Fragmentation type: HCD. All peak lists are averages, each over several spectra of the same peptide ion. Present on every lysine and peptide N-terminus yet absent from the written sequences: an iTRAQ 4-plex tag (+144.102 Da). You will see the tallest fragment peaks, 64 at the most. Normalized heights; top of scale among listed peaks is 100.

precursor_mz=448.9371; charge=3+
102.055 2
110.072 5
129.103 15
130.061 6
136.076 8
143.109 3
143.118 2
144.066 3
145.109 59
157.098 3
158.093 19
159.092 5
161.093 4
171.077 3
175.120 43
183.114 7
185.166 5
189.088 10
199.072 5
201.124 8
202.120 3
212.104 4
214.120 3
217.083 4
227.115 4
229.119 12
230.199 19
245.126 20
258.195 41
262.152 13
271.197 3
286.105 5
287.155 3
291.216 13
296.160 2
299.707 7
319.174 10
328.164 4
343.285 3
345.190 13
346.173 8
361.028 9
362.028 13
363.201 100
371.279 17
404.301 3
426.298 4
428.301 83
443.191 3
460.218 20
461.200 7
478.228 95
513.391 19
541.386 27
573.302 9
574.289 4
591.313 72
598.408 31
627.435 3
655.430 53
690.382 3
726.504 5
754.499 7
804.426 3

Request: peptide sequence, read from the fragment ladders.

Precursor (3+) at m/z 448.9371: neutral mass 1343.789 Da.

y ladder, starting at 19.018 for water plus a proton, read from the C-terminus:
y1 175.120: +156.102 = R
y2 262.152: +87.032 = S
y3 363.201: +101.049 = T
y4 478.228: +115.027 = D
y5 591.313: +113.085 = L/I
y6 690.382: +99.069 = V
y? 804.426: +114.044 = possibly N, or G + G
Subtract the last y ion from the whole peptide (MH+): 540.37 = a stretch of undetermined residues

b series, read from the N-terminus, starting from a proton (1.007):
b1 258.195: +257.188 = L/I with the terminal +144.10
b2 371.279: +113.084 = L/I
b3 428.301: +57.022 = G
b4 541.386: +113.085 = L/I
b5 598.408: +57.022 = G
b6 655.430: +57.022 = G
b7 754.499: +99.069 = V

The matching peptide is IIGLGGVLDTSR; 1343.789 Da is its calculated mass. The mass differences alone cannot distinguish L from I.

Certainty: 99%
Marked peaks: 129.10 (int. GV-CO) | 145.11 (cleaved tag) | 157.10 (int. GV) | 158.09 (y1-NH3) | 161.09 (int. TS-CO) | 171.08 (int. TS-H2O) | 175.12 (y1) | 189.09 (int. TS) | 199.07 (int. DT-H2O) | 201.12 (int. LD-CO) | 214.12 (int. GGV) | 217.08 (int. DT) | 229.12 (int. LD) | 230.20 (a1) | 245.13 (y2-NH3) | 258.20 (b1) | 262.15 (y2) | 287.16 (y5-H2O 2+) | 296.16 (y5 2+) | 343.29 (a2) | 345.19 (y3-H2O) | 346.17 (y3-NH3) | 363.20 (y3) | 371.28 (b2) | 428.30 (b3) | 460.22 (y4-H2O) | 461.20 (y4-NH3) | 478.23 (y4) | 513.39 (a4) | 541.39 (b4) | 573.30 (y5-H2O) | 574.29 (y5-NH3) | 591.31 (y5) | 598.41 (b5) | 627.44 (a6) | 655.43 (b6) | 690.38 (y6) | 726.50 (a7) | 754.50 (b7) | 804.43 (y8)